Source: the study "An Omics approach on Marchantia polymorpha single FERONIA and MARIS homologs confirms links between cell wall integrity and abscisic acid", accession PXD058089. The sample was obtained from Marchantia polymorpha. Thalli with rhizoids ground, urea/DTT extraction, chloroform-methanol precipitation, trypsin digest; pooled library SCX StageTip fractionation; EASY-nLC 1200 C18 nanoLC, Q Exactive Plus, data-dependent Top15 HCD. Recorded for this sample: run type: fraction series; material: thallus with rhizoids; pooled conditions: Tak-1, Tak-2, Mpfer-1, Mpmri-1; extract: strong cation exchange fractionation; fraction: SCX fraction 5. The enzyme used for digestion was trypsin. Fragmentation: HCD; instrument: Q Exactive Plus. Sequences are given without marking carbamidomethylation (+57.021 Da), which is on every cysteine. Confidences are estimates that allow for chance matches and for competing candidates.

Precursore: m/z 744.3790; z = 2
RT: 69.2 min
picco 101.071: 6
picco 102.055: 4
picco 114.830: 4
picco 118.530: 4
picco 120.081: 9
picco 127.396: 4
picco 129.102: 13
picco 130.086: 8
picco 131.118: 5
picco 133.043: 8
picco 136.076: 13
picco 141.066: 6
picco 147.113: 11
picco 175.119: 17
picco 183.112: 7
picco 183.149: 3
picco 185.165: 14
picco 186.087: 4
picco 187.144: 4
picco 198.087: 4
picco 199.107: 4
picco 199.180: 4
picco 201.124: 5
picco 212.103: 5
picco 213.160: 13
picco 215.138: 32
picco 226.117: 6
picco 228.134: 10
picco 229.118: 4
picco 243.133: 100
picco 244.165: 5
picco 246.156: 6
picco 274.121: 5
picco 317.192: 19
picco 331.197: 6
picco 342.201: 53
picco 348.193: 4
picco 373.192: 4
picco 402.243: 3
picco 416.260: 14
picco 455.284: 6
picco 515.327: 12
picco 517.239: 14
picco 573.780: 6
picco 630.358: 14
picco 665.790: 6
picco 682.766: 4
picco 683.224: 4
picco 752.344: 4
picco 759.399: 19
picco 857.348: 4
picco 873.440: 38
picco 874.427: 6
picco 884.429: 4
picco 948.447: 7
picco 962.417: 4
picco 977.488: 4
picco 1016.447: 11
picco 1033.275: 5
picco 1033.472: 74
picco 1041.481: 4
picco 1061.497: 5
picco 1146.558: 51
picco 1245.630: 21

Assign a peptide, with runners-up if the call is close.
1. LEVLCNEDVVAAR (99%)

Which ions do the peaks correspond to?
102.055: imm E
133.043: imm C(cam)
175.119: y(1)
185.165: int(VL-28)
201.124: int(EV-28)
213.160: int(VL)
215.138: a(2)
229.118: int(EV)
243.133: b(2)
246.156: y(2)
274.121: int(LC)
317.192: y(3)
342.201: b(3)
373.192: int(VLC)
416.260: y(4)
455.284: b(4)
515.327: y(5)
517.239: y(9)^2
573.780: y(10)^2
630.358: y(6)
759.399: y(7)
873.440: y(8)
1016.447: y(9)-17
1033.472: y(9)
1146.558: y(10)
1245.630: y(11)